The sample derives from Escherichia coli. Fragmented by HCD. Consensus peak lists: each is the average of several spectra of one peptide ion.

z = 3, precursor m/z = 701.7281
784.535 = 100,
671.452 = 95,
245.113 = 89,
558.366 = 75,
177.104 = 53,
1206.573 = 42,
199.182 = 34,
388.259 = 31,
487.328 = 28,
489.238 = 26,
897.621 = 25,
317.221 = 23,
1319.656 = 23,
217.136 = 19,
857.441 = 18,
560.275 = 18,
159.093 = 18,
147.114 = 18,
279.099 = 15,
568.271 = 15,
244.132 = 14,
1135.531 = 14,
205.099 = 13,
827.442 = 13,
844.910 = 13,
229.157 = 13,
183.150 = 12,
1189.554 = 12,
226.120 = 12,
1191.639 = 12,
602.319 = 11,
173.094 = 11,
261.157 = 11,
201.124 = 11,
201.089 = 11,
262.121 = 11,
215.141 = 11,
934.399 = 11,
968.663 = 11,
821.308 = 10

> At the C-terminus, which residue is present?
Lysine, i.e. K.

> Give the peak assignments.
147.114 → y1
317.221 → y3
388.259 → y4
487.328 → y5
558.366 → y6
671.452 → y7
784.535 → y8
897.621 → y9
968.663 → y10
201.124 → b2
857.441 → b8
1135.531 → b10
568.271 → b10^2
1206.573 → b11
1319.656 → b12
1189.554 → b11-NH3
279.099 → int YD

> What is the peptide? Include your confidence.
LSKLDNGEYDAIILAVAGLK
Est. probability: 0.99